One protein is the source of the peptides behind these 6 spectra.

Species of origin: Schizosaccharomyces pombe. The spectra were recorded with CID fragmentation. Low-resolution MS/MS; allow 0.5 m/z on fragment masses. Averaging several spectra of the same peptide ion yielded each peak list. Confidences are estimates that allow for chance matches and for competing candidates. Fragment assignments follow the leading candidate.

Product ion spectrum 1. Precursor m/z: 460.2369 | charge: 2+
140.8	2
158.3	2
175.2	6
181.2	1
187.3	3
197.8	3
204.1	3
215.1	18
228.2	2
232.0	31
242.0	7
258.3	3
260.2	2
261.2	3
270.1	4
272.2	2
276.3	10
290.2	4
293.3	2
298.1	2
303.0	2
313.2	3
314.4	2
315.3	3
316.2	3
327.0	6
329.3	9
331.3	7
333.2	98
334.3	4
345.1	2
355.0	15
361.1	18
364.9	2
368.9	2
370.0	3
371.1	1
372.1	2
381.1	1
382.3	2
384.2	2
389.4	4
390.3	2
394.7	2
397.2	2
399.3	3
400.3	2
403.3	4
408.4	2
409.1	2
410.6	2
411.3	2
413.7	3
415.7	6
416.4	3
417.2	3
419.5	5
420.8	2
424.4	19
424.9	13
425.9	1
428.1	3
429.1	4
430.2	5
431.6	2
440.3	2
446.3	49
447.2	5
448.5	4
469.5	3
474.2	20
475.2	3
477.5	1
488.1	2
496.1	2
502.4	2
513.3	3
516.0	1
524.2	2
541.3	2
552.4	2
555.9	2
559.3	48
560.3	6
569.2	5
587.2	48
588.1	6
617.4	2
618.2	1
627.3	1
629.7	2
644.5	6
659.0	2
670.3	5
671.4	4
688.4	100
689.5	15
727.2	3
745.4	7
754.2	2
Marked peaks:
mz,ion
175.2,y1 +R
276.3,y2 +T
446.3,y4 +IG
559.3,y5 +L
688.4,y6 +E
424.9,y7 2+ +C[Carbamidomethyl]
232.0,b2 +AC[Carbamidomethyl]
361.1,b3 +E
474.2,b4 +L
587.2,b5 +I
745.4,b7 +GT
541.3,y5-H2O
670.3,y6-H2O
569.2,b5-H2O
204.1,a2
333.2,y3 or a3
447.2,y4 isotope
475.2,b4 isotope
560.3,y5 isotope
588.1,b5 isotope
689.5,y6 isotope
Assignment: AC[Carbamidomethyl]ELIGTR - 99%

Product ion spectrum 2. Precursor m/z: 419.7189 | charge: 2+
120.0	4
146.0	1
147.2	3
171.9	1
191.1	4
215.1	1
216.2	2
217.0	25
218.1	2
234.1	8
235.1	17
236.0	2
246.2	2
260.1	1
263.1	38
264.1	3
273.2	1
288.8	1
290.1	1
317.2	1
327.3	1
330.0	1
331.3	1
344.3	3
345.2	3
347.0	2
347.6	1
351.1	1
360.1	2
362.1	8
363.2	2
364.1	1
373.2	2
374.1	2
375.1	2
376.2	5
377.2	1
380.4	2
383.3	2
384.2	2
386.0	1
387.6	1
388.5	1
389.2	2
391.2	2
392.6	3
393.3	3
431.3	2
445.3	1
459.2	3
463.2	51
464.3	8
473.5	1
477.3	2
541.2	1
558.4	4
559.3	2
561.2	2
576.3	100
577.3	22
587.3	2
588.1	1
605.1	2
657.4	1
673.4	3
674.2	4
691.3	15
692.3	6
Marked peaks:
mz,ion
147.2,y1 +K
234.1,y2 +S
362.1,y3 +Q
463.2,y4 +T
576.3,y5 +I
691.3,y6 +D
263.1,b2 +FD
376.2,b3 +I
477.3,b4 +T
692.3,b6 +QS
217.0,y2-NH3
345.2,y3-NH3
673.4,y6-H2O
459.2,b4-H2O
235.1,a2
363.2,y3 isotope
377.2,b3 isotope
464.3,y4 isotope
577.3,y5 isotope
Assignment: FDITQSK - 99%

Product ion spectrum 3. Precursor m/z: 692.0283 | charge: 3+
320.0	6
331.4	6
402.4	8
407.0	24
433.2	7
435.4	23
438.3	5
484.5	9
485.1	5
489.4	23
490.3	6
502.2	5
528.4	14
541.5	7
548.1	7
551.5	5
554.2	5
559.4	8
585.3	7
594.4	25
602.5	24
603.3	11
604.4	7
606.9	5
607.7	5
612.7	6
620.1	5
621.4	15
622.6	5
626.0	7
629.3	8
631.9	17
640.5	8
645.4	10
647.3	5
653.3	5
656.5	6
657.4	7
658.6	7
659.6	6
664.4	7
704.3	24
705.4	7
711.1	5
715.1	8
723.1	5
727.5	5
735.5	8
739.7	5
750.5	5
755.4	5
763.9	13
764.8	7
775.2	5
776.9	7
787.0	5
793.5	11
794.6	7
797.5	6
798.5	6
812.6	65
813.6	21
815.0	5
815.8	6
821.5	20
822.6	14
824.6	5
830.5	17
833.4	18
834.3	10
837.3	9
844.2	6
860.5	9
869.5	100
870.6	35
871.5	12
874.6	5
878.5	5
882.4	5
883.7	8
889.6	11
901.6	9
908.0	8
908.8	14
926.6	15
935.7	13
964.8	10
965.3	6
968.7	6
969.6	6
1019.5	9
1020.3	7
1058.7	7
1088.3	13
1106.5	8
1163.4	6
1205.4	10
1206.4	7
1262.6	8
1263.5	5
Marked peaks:
mz,ion
331.4,y3 +ALK
402.4,y4 +A
489.4,y5 +S
602.5,y6 +L
812.6,y8 +PL
407.0,y8 2+
869.5,y9 +G
435.4,y9 2+
968.7,y10 +V
528.4,y11 2+ +S
621.4,y13 2+ +GE
735.5,y15 2+ +VE
763.9,y16 2+ +G
821.5,y17 2+ +D
935.7,y19 2+ +DI
433.2,b4
704.3,b7 +DGV
833.4,b8 +E
1019.5,b10 +GE
1106.5,b11 +S
1205.4,b12 +V
1262.6,b13 +G
631.9,b13 2+
793.5,b16 2+ +PLL
837.3,b17 2+ +S
908.0,b19 2+ +AA
964.8,b20 2+ +L
594.4,b12-H2O 2+
490.3,y5 isotope
705.4,b7 isotope
813.6,y8 isotope
834.3,b8 isotope
870.6,y9 isotope
1206.4,b12 isotope
1263.5,b13 isotope
Assignment: GFDIDGVEGESVGPLLSAALK - 99%

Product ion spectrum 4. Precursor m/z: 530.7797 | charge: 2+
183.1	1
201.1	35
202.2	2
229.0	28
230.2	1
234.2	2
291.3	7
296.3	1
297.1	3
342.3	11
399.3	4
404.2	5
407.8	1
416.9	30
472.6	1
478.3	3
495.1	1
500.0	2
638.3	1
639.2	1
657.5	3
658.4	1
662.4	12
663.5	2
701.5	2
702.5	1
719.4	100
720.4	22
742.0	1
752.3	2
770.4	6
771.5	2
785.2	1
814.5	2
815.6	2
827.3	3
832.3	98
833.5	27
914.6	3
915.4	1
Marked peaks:
mz,ion
234.2,y2 +SK
291.3,y3 +G
404.2,y4 +I
662.4,y6 +EE
719.4,y7 +G
832.3,y8 +L
416.9,y8 2+
229.0,b2 +DI
342.3,b3 +L
399.3,b4 +G
657.5,b6 +EE
770.4,b7 +I
827.3,b8 +G
914.6,b9 +S
701.5,y7-H2O
201.1,a2
658.4,b6 isotope
663.5,y6 isotope
702.5,y7-H2O isotope
720.4,y7 isotope
771.5,b7 isotope
915.4,b9 isotope
Assignment: DILGEEIGSK - 99%

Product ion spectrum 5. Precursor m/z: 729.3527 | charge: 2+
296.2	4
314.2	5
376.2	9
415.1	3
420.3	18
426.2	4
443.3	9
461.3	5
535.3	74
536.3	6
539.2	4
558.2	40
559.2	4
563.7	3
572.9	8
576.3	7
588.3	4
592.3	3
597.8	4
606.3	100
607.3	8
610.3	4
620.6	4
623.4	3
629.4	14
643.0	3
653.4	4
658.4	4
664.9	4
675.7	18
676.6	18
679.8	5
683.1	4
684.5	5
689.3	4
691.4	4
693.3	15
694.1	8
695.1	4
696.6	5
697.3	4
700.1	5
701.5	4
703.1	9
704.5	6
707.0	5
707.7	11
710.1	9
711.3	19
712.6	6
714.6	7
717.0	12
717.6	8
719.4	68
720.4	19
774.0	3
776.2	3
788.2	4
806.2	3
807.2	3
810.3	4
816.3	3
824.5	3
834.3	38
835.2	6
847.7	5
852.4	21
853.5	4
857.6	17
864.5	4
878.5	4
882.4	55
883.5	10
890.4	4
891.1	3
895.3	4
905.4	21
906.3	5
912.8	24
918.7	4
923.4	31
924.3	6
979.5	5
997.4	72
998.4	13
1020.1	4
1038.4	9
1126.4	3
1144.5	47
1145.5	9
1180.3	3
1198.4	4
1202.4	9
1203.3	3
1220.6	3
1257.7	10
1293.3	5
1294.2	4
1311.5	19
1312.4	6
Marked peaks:
mz,ion
420.3,y3 +C[Carbamidomethyl]IK
535.3,y4 +D
606.3,y5 +A
719.4,y6 +I
882.4,y7 +Y
997.4,y8 +D
1144.5,y9 +F
1257.7,y10 +L
629.4,y10 2+
314.2,b3 +EAL
461.3,b4 +F
576.3,b5 +D
852.4,b7 +YI
923.4,b8 +A
1038.4,b9 +D
1198.4,b10 +C[Carbamidomethyl]
1311.5,b11 +I
588.3,y5-H2O
864.5,y7-H2O
979.5,y8-H2O
296.2,b3-H2O
443.3,b4-H2O
558.2,b5-H2O
834.3,b7-H2O
905.4,b8-H2O
711.3,a6
536.3,y4 isotope
559.2,b5-H2O isotope
607.3,y5 isotope
835.2,b7-H2O isotope
853.5,b7 isotope
883.5,y7 isotope
906.3,b8-H2O isotope
924.3,b8 isotope
998.4,y8 isotope
1145.5,y9 isotope
1312.4,b11 isotope
Assignment: EALFDYIADC[Carbamidomethyl]IK - 99%

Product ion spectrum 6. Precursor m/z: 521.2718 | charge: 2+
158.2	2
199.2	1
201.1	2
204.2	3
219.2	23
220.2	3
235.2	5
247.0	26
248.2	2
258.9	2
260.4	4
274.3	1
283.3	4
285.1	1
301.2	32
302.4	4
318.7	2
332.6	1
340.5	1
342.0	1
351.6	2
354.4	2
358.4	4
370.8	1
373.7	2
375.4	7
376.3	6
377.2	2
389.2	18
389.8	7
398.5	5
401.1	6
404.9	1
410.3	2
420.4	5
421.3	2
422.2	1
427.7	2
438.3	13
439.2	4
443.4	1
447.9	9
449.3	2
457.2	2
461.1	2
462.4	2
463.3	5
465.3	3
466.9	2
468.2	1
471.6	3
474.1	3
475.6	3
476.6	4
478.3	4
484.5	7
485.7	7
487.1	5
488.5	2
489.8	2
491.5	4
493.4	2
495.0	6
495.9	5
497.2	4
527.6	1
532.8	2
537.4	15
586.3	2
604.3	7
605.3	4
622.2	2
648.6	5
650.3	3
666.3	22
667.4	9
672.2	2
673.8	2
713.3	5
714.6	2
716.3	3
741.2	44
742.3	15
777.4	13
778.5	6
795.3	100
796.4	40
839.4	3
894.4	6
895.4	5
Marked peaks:
mz,ion
204.2,y2 +GK
301.2,y3 +P
438.3,y4 +H
537.4,y5 +V
666.3,y6 +E
795.3,y7 +E
894.4,y8 +V
447.9,y8 2+
247.0,b2 +FV
604.3,b5 +EEV
741.2,b6 +H
777.4,y7-H2O
389.2,y7-H2O 2+
487.1,b4-H2O
586.3,b5-H2O
219.2,a2
439.2,y4 isotope
605.3,b5 isotope
667.4,y6 isotope
742.3,b6 isotope
778.5,y7-H2O isotope
796.4,y7 isotope
Assignment: FVEEVHPGK - 99%

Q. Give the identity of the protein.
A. Hexokinase-1 (hxk1, Q09756).

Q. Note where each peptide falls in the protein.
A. FDITQSK (109-115), EALFDYIADCIK (128-139), FVEEVHPGK (141-149), GFDIDGVEGESVGPLLSAALK (179-199), ACELIGTR (384-391), DILGEEIGSK (437-446).

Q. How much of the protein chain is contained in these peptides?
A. 67 out of 484 residues (14%).